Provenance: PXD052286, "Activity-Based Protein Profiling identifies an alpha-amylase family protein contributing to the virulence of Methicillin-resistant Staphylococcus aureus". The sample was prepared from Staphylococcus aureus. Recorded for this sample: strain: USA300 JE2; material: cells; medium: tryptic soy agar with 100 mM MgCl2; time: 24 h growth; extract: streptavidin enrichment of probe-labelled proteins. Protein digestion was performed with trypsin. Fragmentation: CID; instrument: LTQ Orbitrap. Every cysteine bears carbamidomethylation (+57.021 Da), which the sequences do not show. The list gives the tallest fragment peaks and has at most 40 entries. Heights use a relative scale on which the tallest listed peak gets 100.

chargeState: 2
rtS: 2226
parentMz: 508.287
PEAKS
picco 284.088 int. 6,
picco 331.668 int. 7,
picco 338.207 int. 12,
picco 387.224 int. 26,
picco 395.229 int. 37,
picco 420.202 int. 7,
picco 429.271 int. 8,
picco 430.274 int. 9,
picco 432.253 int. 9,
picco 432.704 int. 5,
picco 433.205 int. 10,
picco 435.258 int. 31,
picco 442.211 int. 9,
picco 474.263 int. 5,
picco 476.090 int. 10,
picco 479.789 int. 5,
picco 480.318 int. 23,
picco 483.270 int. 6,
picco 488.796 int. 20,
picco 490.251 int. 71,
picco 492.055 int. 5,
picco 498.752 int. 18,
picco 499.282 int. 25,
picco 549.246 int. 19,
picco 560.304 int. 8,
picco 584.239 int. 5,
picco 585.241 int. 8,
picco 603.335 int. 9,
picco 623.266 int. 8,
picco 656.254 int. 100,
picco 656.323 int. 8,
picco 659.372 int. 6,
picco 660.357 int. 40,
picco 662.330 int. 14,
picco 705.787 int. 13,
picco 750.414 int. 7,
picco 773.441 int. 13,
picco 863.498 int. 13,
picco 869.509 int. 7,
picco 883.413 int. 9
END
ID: ELLGLDDLK
Est. probability: 0.99
Modified residues: none
Explained intensity: 36%
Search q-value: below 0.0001
Observed mass: 1014.559 Da
Order not fixed by the main ion series: E1-L2, D6-K9
Identified fragments: 338.207 is b3-H2O | 387.224 is y7++ | 395.229 is b4-H2O | 490.251 is y4 | 499.282 is precursor-H2O++ | 603.335 is y5 | 660.357 is y6 | 773.441 is y7